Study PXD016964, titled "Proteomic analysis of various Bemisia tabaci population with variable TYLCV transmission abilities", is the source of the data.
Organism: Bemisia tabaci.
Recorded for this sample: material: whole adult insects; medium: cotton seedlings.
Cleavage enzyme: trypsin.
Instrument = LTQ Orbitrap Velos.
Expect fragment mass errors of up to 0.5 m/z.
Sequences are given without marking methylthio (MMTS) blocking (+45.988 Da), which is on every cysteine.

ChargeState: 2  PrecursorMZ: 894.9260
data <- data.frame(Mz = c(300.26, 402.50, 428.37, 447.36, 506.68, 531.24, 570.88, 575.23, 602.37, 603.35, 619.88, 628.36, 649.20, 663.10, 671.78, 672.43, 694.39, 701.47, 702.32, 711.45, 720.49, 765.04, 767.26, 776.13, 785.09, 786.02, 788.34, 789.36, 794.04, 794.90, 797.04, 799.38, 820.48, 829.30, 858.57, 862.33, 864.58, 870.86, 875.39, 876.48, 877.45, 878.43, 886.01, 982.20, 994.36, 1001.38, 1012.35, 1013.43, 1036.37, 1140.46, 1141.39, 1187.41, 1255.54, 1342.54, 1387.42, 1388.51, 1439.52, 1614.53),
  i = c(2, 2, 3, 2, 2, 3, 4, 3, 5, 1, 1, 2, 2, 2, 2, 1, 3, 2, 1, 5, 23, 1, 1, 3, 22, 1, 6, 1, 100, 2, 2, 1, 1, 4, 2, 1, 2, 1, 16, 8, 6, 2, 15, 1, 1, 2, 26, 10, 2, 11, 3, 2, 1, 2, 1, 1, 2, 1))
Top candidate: SDFPSDKHSSVAEQVR (confidence 99%)
Modifications: none
Molecular formula: C75H117N23O28
Mass error: -3.6 ppm
Backbone bonds with an ion: 9 of 15
Protein match: Carboxylic ester hydrolase (coe2, B3SST2)
Protein's organism: Bemisia tabaci
Neutral mass: 1787.837 Da
Fragment matches:
  794.04 y14++
  1012.35 y9+
  720.49 y13++
  785.09 y14-H2O++
  875.39 y8+
  886.01 p-H2O++
  1140.46 y10+
  1013.43 y9+ isotope
  876.48 y8+ isotope
  788.34 y7+
  711.45 y13-H2O++
  602.37 y5+
  570.88 y10++
  1141.39 y10+ isotope
  694.39 b13++
  531.24 y4+
  649.20 b6+
  858.57 y8-NH3+
  603.35 y5+ isotope
  789.36 y7+ isotope